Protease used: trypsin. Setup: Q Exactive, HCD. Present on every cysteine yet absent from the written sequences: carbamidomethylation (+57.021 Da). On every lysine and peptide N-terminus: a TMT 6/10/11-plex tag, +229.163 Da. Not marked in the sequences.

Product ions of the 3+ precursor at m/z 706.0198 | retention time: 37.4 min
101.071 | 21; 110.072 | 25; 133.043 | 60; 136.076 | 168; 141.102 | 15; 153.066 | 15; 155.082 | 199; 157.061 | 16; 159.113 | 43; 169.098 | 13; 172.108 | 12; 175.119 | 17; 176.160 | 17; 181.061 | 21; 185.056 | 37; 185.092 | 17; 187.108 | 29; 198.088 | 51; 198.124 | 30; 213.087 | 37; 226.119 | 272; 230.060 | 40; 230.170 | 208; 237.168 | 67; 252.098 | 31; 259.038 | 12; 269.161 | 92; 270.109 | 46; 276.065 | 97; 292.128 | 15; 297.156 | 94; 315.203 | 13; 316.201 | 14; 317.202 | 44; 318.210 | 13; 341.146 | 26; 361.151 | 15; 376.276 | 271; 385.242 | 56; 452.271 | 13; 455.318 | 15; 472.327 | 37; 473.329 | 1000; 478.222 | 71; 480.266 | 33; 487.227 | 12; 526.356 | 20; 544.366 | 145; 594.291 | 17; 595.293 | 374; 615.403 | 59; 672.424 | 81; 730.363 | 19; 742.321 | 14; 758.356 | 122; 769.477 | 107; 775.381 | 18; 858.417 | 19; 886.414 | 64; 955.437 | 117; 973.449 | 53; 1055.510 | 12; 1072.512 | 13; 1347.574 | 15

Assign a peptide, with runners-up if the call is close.
SYDYQSVCDPGAAPK, very high

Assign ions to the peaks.
y_1: 376.276
y_2: 473.329
y_2^2: 237.168
y_3: 544.366
y_4: 615.403
y_5: 672.424
y_6: 769.477
y_6^2: 385.242
b_1: 317.202
b_2: 480.266
b_3: 595.293
b_4: 758.356
b_5: 886.414
b_6: 973.449
b_7: 1072.512
b_9: 1347.574
y_2-H2O: 455.318
y_3-H2O: 526.356
b_6-H2O: 955.437
a_2: 452.271
a_4: 730.363
a_5: 858.417
internal AP-CO: 141.102
internal PG: 155.082
internal SV-CO: 159.113
internal AP: 169.098
internal DP-CO: 185.092
internal SV: 187.108
internal DP: 213.087
internal PGA: 226.119
internal DPG: 270.109
internal CD: 276.065
internal YQ: 292.128
internal PGAA: 297.156
internal DPGA: 341.146
immonium Q: 101.071
immonium C(cam): 133.043
immonium Y: 136.076
cleaved tag: 230.170

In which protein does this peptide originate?
Voltage-dependent calcium channel subunit alpha-2/delta-1 (Cacna2d1, O08532), residues 897 to 911.

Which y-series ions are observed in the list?
y1, y2, y3, y4, y5 and y6.

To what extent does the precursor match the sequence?
From the calculated m/z, 706.0189, an error of +1.3 ppm follows.